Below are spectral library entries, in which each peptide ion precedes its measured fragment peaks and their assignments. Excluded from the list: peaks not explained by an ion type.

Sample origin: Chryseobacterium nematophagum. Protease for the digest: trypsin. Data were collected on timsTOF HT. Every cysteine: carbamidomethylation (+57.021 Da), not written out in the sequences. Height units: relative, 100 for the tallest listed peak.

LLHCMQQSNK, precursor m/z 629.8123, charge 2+
298.098   5% (HC internal),
346.221   3% (b3-H2O),
348.186   10% (y3),
364.233   19% (b3),
392.187   3% (b6²⁺),
429.138   4% (HCM internal),
459.222   3% (y4-NH3),
476.247   10% (y4),
516.723   100% (y8²⁺),
524.267   11% (b4),
548.200   4% (CMQQ internal),
557.198   3% (HCMQ internal),
587.277   5% (y5-NH3),
604.301   8% (y5),
620.800   15% (p-H2O²⁺),
718.322   3% (y6-NH3),
735.346   24% (y6),
755.365   6% (a6),
783.365   11% (b6),
895.376   55% (y7),
911.424   10% (b7),
998.456   7% (b8),
1015.411   13% (y8-NH3),
1032.438   32% (y8),
1112.502   5% (b9),
1145.528   33% (y9)
Match confidence: very strong

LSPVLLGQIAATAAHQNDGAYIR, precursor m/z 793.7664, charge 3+
310.212   4% (PVL internal),
369.250   3% (a4),
397.245   5% (b4),
423.298   4% (PVLL internal),
480.319   1% (PVLLG internal),
492.320   1% (b5-H2O),
510.329   8% (b5),
579.324   2% (y5),
595.417   1% (a6),
605.403   1% (b6-H2O),
608.376   2% (PVLLGQ internal),
623.411   5% (b6),
658.824   1% (y12²⁺),
788.097   2% (p-NH3³⁺),
808.397   1% (y7),
808.492   1% (b8),
850.439   2% (y16²⁺),
926.471   1% (y18-H2O²⁺),
936.457   2% (y8),
1073.509   3% (y9),
1144.540   2% (y10),
1215.589   2% (y11),
1316.627   1% (y12),
1387.674   6% (y13),
1458.708   10% (y14),
1571.789   7% (y15),
1681.855   1% (y16-H2O),
1699.859   11% (y16),
1756.879   42% (y17),
1869.962   31% (y18),
1983.042   25% (y19),
2082.118   7% (y20),
2161.148   4% (y21-H2O),
2179.168   100% (y21),
2266.190   1% (y22)
Match confidence: very strong